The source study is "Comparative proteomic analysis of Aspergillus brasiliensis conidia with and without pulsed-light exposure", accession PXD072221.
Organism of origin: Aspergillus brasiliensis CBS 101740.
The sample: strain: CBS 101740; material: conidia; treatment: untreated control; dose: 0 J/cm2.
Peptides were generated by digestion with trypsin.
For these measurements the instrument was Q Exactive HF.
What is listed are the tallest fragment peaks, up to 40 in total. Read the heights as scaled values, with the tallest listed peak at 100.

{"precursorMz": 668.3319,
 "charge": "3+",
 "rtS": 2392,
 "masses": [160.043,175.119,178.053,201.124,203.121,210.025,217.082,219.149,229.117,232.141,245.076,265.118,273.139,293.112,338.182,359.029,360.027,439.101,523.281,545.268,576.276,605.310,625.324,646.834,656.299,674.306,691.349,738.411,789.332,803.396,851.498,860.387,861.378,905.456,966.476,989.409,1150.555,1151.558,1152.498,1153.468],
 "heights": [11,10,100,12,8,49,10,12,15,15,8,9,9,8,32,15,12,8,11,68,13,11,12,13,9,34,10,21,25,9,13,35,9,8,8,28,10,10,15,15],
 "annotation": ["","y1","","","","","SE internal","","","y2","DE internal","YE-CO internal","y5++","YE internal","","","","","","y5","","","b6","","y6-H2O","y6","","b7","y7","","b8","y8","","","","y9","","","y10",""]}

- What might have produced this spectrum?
  NPDKVAIIYEADEPSEGR (99%)

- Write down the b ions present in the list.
  b6, b7 and b8.

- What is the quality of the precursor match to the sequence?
  Theory gives m/z 668.3287; the error is then +4.7 ppm.

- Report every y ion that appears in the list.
  y1, y2, y5, y6, y7, y8, y9 and y10.